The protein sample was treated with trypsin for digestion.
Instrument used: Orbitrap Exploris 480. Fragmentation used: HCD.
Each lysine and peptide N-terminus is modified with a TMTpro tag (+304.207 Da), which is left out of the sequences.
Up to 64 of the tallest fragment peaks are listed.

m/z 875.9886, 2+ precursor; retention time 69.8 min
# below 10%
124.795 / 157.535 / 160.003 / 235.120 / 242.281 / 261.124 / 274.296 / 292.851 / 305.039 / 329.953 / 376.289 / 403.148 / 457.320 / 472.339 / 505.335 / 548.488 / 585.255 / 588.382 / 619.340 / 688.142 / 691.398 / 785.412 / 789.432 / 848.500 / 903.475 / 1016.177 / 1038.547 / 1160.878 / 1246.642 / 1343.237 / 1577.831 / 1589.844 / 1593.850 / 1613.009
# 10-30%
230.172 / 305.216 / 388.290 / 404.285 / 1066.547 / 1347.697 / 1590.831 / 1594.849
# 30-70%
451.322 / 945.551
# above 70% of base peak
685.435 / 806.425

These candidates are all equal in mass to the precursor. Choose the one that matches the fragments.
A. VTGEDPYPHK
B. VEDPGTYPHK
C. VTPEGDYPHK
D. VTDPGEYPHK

A fits best.

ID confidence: secure
Interpreted peaks: [(685.435, "y3"), (806.425, "b5"), (945.551, "y5"), (451.322, "y1"), (404.285, "b1"), (1066.547, "b7"), (305.216, "whole tag"), (1347.697, "y9"), (691.398, "b4"), (1038.547, "a7"), (376.289, "a1"), (588.382, "y2"), (1246.642, "y8"), (505.335, "b2"), (235.120, "int. PH"), (903.475, "b6"), (848.500, "y4"), (261.124, "int. PY"), (403.148, "int. TGED")]